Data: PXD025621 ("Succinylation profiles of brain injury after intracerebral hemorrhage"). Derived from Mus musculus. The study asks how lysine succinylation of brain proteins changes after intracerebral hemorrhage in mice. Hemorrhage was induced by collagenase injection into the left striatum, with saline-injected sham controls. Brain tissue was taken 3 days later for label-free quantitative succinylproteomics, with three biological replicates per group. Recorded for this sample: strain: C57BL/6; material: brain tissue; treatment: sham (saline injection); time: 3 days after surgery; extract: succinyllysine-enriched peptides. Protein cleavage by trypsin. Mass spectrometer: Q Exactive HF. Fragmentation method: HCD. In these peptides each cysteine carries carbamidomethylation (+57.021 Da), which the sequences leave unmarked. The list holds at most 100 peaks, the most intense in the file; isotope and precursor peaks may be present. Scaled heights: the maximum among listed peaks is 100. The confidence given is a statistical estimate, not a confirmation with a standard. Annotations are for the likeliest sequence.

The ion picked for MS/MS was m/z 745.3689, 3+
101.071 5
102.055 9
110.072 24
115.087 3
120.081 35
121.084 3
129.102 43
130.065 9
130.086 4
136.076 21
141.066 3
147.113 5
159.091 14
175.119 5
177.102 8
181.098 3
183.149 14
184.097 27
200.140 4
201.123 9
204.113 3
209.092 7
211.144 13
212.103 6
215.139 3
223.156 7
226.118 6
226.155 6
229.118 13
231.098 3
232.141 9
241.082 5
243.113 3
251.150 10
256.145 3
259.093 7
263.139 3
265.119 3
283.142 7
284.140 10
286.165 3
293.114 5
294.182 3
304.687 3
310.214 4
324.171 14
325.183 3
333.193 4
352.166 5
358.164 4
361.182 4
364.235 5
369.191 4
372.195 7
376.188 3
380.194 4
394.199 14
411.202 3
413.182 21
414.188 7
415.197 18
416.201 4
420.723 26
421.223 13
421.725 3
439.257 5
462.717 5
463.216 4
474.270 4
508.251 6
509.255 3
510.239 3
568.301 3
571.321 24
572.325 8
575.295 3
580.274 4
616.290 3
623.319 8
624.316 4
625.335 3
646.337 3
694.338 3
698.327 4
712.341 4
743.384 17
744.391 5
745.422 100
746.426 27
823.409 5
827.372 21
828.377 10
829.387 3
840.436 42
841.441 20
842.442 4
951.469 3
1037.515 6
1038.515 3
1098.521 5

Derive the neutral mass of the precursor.
With 1.00728 as the proton mass, (m/z − 1.00728) × 3 = 2233.085 Da.

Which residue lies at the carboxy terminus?
The residue is lysine (K).

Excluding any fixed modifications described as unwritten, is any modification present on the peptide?
Yes - succinylation on K2.

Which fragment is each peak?
147.11 (y1 +K), 333.19 (y2 +W), 575.30 (y4 +NQ), 646.34 (y5 +A), 743.38 (y6 +P), 372.20 (y6++), 840.44 (y7 +P), 420.72 (y7++), 1098.52 (y9 +EE), 415.20 (b2 +WK[+100.0160]), 698.33 (b4 +PW), 827.37 (b5 +E), 462.72 (b6++ +P), 1037.52 (b7 +L), 951.47 (b15++), 129.10 (y1-H2O), 130.09 (y1-NH3), 823.41 (y7-NH3), 283.14 (internal PAN), 310.21 (internal PLV), 358.16 (internal VEE), 380.19 (internal PPAN), 411.20 (internal PANQ), 413.18 (internal PWE), 439.26 (internal EPLV), 508.25 (internal PPANQ), 510.24 (internal PWEP), 568.30 (internal PLVEE), 623.32 (internal PWEPL), 101.07 (imm(Q)), 102.06 (imm(E)), 159.09 (imm(W)), 414.19 (internal PWE iso1), 416.20 (b2 iso1), 421.22 (y7++ iso1), 421.73 (y7++ iso2), 463.22 (b6++ iso1), 509.26 (internal PPANQ iso1), 744.39 (y6 iso1), 828.38 (b5 iso1), 829.39 (b5 iso2), 841.44 (y7 iso1), 842.44 (y7 iso2), 1038.52 (b7 iso1)

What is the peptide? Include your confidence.
WK[+100.0160]PWEPLVEEPPANQWK
Estimated confidence: confident

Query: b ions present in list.
b2, b4, b5, b6, b7 and b15.

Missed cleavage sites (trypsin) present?
Missed sites: 0.

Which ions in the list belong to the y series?
y1, y2, y4, y5, y6, y7 and y9.

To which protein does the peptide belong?
NADH dehydrogenase [ubiquinone] 1 alpha subcomplex subunit 5 (Ndufa5, Q9CPP6), residues 97 to 113.